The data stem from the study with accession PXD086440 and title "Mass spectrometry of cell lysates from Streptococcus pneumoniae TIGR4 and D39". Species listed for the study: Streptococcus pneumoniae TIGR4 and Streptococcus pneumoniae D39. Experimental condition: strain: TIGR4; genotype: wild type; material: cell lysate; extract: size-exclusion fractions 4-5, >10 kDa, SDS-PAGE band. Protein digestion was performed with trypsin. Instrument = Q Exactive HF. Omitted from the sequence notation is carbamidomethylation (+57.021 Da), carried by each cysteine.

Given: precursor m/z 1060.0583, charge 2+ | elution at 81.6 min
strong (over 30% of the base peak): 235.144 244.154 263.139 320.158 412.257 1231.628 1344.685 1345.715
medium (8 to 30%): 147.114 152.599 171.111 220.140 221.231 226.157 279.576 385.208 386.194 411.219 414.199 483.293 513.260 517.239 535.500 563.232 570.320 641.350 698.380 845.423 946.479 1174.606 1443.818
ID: YVGLDGAVLGIDTFGASAPAPK
Est. probability: 90%
PTMs: none
Elemental formula: C97H151N23O30
Explained intensity: 52%
Bond coverage: 10 of 21
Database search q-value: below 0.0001
Source protein: Probable transketolase (tkt, P22976)
Observed mass: 2118.102 Da
Residues whose order the peaks leave open: Y1-V2, L4-L9, I11-F14, P19-P21
Fragment annotation: y4 (412.257); a2 (235.144); y13 (1231.628); b3 (320.158); b2 (263.139); y6 (570.320); y5 (483.293); y8 (698.380); y12 (1174.606); int(VGLD) (385.208); y7 (641.350); y1 (147.114); int(GL) (171.111)